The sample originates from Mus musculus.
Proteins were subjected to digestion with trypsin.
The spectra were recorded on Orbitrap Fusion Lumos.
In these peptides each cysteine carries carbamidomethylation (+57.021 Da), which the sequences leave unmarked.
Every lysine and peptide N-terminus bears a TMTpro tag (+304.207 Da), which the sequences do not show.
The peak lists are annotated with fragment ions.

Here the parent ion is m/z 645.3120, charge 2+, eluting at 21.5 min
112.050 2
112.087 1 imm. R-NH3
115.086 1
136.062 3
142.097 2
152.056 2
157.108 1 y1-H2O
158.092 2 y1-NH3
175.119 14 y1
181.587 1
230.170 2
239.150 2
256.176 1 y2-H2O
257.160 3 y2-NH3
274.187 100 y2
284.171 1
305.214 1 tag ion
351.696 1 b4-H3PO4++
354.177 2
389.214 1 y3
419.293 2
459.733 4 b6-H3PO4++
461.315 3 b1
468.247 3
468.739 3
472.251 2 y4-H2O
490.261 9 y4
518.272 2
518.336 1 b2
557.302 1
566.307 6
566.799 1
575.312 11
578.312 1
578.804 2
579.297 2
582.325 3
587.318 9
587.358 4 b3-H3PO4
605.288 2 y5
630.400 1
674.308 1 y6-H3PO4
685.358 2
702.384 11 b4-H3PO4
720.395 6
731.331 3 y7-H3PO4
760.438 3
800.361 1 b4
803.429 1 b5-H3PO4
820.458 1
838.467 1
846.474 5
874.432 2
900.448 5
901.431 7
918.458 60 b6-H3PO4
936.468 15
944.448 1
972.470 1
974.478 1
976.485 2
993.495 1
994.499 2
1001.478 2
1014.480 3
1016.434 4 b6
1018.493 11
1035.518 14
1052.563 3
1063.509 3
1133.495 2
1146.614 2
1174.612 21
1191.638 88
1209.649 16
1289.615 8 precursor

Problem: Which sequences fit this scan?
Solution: RGS[+79.9663]DTDVR
ID confidence: almost certain